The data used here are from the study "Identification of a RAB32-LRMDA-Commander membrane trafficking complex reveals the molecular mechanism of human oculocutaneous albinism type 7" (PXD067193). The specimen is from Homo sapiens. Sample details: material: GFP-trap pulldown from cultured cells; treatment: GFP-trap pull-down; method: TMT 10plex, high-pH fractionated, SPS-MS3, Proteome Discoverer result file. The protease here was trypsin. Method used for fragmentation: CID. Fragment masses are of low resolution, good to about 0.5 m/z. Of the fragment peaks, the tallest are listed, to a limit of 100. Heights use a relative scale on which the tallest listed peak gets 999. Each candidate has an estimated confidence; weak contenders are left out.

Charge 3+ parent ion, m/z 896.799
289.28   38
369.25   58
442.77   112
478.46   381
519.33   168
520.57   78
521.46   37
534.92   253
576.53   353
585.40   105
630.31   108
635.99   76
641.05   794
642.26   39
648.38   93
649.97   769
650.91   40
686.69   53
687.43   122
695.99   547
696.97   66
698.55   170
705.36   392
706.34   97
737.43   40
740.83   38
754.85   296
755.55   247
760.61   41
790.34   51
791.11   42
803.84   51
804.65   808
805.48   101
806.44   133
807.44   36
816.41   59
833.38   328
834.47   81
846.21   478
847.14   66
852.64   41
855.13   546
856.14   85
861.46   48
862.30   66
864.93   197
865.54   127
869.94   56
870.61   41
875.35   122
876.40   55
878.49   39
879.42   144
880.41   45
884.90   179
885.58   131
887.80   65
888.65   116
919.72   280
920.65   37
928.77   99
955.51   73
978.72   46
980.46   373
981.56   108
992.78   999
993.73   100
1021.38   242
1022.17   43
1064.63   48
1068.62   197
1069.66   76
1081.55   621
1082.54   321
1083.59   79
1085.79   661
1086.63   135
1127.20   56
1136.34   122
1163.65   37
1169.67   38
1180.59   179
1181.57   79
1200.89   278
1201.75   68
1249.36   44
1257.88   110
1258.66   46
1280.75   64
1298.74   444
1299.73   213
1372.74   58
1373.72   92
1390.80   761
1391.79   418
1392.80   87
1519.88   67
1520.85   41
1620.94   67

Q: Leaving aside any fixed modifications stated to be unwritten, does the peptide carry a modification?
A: Yes, the peptide has a TMT 6/10/11-plex tag on the N-terminus.

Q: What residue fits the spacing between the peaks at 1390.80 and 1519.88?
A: The peaks are 129.08 apart, matching glutamate (E) with residue mass 129.04.

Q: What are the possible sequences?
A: [TMT6plex]-QLHEFAITEPLVTFQGETENR (0.99)

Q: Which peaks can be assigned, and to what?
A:
y2 289.28
y4 519.33
y5 648.38
y6 705.36
y7 833.38
y8 980.46
y9 1081.55
y10 1180.59
y12 1390.80
y12 2+ 695.99
y13 1519.88
y13 2+ 760.61
y14 1620.94
b4 737.43
b4 2+ 369.25
b5 2+ 442.77
b6 955.51
b6 2+ 478.46
b7 1068.62
b7 2+ 534.92
b8 1169.67
b8 2+ 585.40
b9 1298.74
b9 2+ 649.97
b10 2+ 698.55
b11 2+ 754.85
b12 2+ 804.65
b13 2+ 855.13
b14 2+ 928.77
b15 2+ 992.78
b16 2+ 1021.38
b17 2+ 1085.79
b18 2+ 1136.34
b19 2+ 1200.89
b20 2+ 1257.88
y5-H2O 630.31
y7-NH3 816.41
y12-H2O 1372.74
y12-NH3 1373.72
b9-H2O 1280.75
b13-H2O 2+ 846.21
b14-H2O 2+ 919.72
b18-H2O 2+ 1127.20
y6 isotope 706.34
y7 isotope 834.47
y8 isotope 981.56
b7 isotope 1069.66
y9 isotope 1082.54
y10 isotope 1181.57
b9 isotope 1299.73
y12 isotope 1391.79
y13 isotope 1520.85